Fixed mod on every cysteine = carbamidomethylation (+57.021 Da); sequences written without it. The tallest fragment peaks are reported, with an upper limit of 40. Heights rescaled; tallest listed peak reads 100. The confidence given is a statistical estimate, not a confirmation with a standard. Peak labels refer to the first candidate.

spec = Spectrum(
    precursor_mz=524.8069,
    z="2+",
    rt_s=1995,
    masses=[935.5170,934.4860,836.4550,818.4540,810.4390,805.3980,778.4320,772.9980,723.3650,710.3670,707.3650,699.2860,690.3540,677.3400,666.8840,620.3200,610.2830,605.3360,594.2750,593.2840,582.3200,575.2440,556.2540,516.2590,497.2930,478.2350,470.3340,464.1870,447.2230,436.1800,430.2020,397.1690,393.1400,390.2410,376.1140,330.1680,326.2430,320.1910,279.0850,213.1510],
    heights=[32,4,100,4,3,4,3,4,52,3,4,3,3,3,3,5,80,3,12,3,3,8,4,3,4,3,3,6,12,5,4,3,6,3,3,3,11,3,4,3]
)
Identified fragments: 447.2230 [y4], 610.2830 [y5 +Y], 723.3650 [y6 +L], 836.4550 [y7 +L], 935.5170 [y8 +V], 326.2430 [b3 +IVL], 390.2410 [internal LLY], 393.1400 [internal YDN]
Plausible peptides:
  IVLLYDNAK: 0.99
Elemental formula: C49H81N11O14
Theoretical neutral mass: 1047.5964 Da
Precursor error: +2.7 ppm
Share of listed intensity explained: 71%
Backbone bonds with an ion: 5 of 8
Precursor neutral mass: 1047.599 Da

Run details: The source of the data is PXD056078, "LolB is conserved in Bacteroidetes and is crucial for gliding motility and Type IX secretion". This sample is of Flavobacterium johnsoniae origin. The digesting enzyme was trypsin. What were the spectra measured on? timsTOF Pro.